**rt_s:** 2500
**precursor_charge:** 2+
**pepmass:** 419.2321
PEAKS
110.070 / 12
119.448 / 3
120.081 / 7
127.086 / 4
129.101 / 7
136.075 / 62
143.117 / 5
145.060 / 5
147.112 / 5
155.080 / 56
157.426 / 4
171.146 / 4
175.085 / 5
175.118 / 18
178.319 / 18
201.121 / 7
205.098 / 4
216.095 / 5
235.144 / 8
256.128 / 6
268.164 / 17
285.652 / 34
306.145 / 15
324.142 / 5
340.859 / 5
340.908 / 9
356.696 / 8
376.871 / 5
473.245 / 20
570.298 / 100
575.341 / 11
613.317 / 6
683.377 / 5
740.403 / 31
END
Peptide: PGLPPNSR
Reliability: 80%
Close rivals: PGIPPNSR (20%)
Neutral mass: 836.450 Da
Peak identities, assuming the first:
a2 127.086
b2 155.080
y1 175.118
b3 268.164
y5^2 285.652
y4 473.245
y5 570.298
y6 683.377
y7 740.403

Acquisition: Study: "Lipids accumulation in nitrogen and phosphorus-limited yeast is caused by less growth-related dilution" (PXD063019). The study's record names Yarrowia lipolytica and Rhodotorula toruloides. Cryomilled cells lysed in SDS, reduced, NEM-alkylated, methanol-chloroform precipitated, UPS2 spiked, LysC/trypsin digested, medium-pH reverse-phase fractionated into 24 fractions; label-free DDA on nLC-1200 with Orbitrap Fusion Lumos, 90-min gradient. Sample details: strain: IFO0880; material: cells; method: label-free data-dependent acquisition, Orbitrap Fusion Lumos. Protease for the digest: trypsin. Fragmentation: HCD.